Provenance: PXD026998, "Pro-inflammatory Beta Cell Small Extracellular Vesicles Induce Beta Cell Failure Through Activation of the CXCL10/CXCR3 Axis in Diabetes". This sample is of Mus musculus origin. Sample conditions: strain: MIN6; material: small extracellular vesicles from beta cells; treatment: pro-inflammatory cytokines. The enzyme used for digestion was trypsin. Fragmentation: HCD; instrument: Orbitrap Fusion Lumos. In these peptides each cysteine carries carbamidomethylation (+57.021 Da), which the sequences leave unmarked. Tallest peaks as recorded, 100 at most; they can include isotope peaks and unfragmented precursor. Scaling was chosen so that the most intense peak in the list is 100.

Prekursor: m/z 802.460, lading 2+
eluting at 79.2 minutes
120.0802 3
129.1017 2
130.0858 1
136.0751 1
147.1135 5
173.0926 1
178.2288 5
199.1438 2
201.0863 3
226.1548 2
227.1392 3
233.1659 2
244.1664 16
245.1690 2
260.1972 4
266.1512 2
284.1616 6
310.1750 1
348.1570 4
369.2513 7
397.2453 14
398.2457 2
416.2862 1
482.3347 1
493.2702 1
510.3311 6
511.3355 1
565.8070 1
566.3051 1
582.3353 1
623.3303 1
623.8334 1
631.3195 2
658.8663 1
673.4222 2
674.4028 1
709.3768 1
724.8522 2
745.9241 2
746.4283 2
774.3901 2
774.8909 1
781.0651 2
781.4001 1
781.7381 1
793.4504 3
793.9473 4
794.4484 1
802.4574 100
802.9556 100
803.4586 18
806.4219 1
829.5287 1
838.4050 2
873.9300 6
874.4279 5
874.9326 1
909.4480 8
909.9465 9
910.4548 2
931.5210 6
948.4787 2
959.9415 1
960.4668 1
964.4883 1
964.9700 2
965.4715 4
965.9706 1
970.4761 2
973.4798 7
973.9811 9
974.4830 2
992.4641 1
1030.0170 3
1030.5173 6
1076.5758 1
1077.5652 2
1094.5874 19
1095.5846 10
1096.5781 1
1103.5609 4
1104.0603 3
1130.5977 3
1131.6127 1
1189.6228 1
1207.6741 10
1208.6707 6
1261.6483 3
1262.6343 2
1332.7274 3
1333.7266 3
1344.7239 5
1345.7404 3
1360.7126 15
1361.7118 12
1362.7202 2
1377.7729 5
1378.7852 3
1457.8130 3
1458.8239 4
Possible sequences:
#1 (+26)-ISGLIYEETRGVLK (60%)
Precursor neutral mass: 1602.905 Da
Peak annotations:
m/z 129.1017: y1-H2O
m/z 130.0858: y1-NH3
m/z 136.0751: Imm-Y
m/z 147.1135: y1
m/z 199.1438: a2
m/z 227.1392: b2
m/z 260.1972: y2
m/z 266.1512: b3-H2O
m/z 284.1616: b3
m/z 369.2513: a4
m/z 397.2453: b4
m/z 398.2457: b4 M+1
m/z 416.2862: y4
m/z 482.3347: a5
m/z 510.3311: b5
m/z 511.3355: b5 M+1
m/z 623.3303: b11++
m/z 623.8334: b11++ M+1
m/z 793.4504: precursor-H2O++
m/z 793.9473: precursor-NH3++
m/z 794.4484: precursor-NH3++ M+1
m/z 802.4574: precursor++
m/z 802.9556: precursor++ M+1
m/z 803.4586: precursor++ M+2
m/z 931.5210: y8
m/z 1076.5758: y9-H2O
m/z 1077.5652: y9-NH3
m/z 1094.5874: y9
m/z 1095.5846: y9 M+1
m/z 1207.6741: y10
m/z 1208.6707: y10 M+1
m/z 1344.7239: b12
m/z 1377.7729: y12
m/z 1378.7852: y12 M+1
m/z 1457.8130: b13
m/z 1458.8239: b13 M+1